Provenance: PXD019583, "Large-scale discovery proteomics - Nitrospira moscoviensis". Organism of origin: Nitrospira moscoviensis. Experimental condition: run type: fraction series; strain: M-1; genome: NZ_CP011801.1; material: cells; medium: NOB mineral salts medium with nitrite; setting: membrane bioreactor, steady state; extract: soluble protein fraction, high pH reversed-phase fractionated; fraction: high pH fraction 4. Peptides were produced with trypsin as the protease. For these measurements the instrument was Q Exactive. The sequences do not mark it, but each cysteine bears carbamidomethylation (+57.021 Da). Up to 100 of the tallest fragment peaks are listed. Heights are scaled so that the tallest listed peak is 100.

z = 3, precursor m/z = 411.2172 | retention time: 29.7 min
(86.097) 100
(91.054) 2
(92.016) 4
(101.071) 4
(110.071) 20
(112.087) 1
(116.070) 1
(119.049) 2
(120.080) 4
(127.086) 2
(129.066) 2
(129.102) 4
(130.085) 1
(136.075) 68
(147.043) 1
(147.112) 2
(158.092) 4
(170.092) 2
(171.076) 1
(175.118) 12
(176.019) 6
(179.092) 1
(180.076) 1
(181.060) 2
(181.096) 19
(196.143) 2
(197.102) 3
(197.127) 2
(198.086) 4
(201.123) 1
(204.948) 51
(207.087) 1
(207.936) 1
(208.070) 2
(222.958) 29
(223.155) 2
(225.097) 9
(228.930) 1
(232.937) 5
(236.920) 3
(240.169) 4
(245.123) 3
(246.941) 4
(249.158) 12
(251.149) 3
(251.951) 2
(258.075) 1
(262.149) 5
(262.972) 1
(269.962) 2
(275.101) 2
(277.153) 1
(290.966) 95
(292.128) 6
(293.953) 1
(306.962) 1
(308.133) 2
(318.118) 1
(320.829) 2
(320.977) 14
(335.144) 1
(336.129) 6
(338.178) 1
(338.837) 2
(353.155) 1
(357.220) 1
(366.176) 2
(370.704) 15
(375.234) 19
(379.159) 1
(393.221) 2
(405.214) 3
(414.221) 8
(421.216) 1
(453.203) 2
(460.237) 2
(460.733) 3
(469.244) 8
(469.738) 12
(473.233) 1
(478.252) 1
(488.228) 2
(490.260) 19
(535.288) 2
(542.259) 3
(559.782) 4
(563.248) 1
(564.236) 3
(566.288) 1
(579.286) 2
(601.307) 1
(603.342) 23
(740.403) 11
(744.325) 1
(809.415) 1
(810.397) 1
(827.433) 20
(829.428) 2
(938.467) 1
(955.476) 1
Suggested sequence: IYQSHLDISR
Probability: 99%
Molecular formula: C54H86N16O17
Intensity explained: 55%
Bond coverage: 9 of 9
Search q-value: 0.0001
Protein: Putative Universal stress protein UspA (Modular protein) (NITMOv2_0498, A0A0K2G7V8)
Precursor neutral mass: 1230.630 Da
Order not fixed by the main ion series: none
Annotated peaks:
imm. L/I 86.097
imm. Q 101.071
imm. H 110.071
imm. R-NH3 112.087
imm. Y 136.075
y1-NH3 158.092
y1 175.118
internal-SH-CO 197.102
internal-IS 201.123
internal-SH-H2O 207.087
internal-HL-CO 223.155
internal-SH 225.097
y2-NH3 245.123
a2 249.158
internal-HL 251.149
y2 262.149
b2 277.153
internal-YQ 292.128
internal-QSH-H2O 335.144
internal-SHL 338.178
internal-QSH 353.155
y3-H2O 357.220
internal-HLD 366.176
y6^2+ 370.704
y3 375.234
internal-YQS 379.159
b3 405.214
y7^2+ 414.221
y8-H2O^2+ 469.244
y8-NH3^2+ 469.738
y4-NH3 473.233
y8^2+ 478.252
y4 490.260
y9^2+ 559.782
y5 603.342
y6 740.403
y7-H2O 809.415
y7 827.433
y8-NH3 938.467